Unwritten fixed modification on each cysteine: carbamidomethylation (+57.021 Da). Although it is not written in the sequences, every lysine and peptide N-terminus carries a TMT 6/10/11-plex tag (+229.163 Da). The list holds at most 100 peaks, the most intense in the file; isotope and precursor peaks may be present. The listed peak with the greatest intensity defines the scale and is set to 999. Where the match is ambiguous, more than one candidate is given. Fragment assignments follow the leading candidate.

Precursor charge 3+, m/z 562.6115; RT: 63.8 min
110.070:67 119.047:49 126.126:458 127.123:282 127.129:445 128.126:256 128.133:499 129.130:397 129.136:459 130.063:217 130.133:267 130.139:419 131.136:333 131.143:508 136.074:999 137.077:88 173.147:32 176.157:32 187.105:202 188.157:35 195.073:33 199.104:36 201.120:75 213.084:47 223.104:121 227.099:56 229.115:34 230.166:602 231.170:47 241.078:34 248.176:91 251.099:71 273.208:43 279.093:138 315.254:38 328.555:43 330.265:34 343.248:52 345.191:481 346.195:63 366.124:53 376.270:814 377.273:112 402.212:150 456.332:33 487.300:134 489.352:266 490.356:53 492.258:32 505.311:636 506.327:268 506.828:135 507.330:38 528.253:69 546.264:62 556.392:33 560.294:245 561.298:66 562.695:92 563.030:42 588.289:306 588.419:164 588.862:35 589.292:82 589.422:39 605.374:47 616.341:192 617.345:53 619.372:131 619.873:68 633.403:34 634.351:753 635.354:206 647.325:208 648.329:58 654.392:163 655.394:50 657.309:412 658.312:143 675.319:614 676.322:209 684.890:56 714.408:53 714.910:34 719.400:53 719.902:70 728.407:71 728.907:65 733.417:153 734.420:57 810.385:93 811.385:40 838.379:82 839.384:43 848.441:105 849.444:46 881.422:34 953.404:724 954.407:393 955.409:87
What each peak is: 376.270 -> y1+ | 505.311 -> y2+ | 634.351 -> y3+ | 733.417 -> y4+ | 848.441 -> y5+ | 345.191 -> b1+ | 402.212 -> b2+ | 588.289 -> b3+ | 675.319 -> b4+ | 838.379 -> b5+ | 953.404 -> b6+ | 487.300 -> y2-H2O+ | 616.341 -> y3-H2O+ | 657.309 -> b4-H2O+ | 560.294 -> a3+ | 647.325 -> a4+ | 810.385 -> a5+ | 201.120 -> internal VE-CO | 223.104 -> internal SY-CO | 229.115 -> internal VE | 251.099 -> internal SY | 279.093 -> internal YD | 366.124 -> internal SYD | 136.074 -> Y immonium | 230.166 -> intact tag | 126.126 -> reporter | 127.123 -> reporter | 127.129 -> reporter | 128.126 -> reporter | 128.133 -> reporter | 129.130 -> reporter | 129.136 -> reporter | 130.133 -> reporter | 130.139 -> reporter | 131.136 -> reporter | 131.143 -> reporter | 137.077 -> Y immonium isotope | 231.170 -> intact tag isotope | 346.195 -> b1+ isotope | 377.273 -> y1+ isotope | 561.298 -> a3+ isotope | 589.292 -> b3+ isotope | 617.345 -> y3-H2O+ isotope | 635.354 -> y3+ isotope | 648.329 -> a4+ isotope | 658.312 -> b4-H2O+ isotope | 676.322 -> b4+ isotope | 734.420 -> y4+ isotope | 811.385 -> a5+ isotope | 839.384 -> b5+ isotope | 849.444 -> y5+ isotope | 954.407 -> b6+ isotope | 955.409 -> b6+ 2nd isotope
Matches:
- N(+0.98)GWSYDVEEK, probability 99%
Monoisotopic mass: 1684.8350 Da
Precursor error: -13.2 ppm
Share of listed intensity explained: 81%
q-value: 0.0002
From protein: NADH dehydrogenase [ubiquinone] iron-sulfur protein 4, mitochondrial (Ndufs4, Q9CXZ1)
Organism: Mus musculus
Order not shown by the fragments: none

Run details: The sample was obtained from Mus musculus. Conditions of this sample: run type: fraction series; material: striatum; mixed conditions: vehicle + L-dopa and sitagliptin + L-dopa; fraction: fraction 01. Proteolysis was carried out with trypsin. Which instrument and fragmentation? Orbitrap Exploris 240 and HCD.